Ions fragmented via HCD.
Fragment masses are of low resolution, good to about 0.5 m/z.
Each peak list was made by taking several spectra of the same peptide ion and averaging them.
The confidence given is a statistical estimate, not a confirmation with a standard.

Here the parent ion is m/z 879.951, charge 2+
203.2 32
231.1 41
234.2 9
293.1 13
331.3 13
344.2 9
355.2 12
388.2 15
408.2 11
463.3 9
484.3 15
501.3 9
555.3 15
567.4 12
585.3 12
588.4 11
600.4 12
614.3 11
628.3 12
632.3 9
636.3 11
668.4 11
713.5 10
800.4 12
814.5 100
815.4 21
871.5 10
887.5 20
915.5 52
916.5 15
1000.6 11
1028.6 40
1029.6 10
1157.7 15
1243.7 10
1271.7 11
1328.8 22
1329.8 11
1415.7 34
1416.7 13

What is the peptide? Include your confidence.
VMLSGNELTPEQEALK
Confidence: high

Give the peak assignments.
331.3 (y3 +ALK); 588.4 (y5 +QE); 814.5 (y7 +PE); 915.5 (y8 +T); 1028.6 (y9 +L); 1157.7 (y10 +E); 1271.7 (y11 +N); 636.3 (y11^2); 1328.8 (y12 +G); 1415.7 (y13 +S); 231.1 (b2 +VM); 344.2 (b3 +L); 585.3 (b6-NH3); 713.5 (b7-H2O); 203.2 (a2); 815.4 (y7 M+1); 916.5 (y8 M+1); 1029.6 (y9 M+1); 1329.8 (y12 M+1); 1416.7 (y13 M+1)

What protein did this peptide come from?
Phage T7 exclusion protein (pifA, P96329), residues 719 to 734.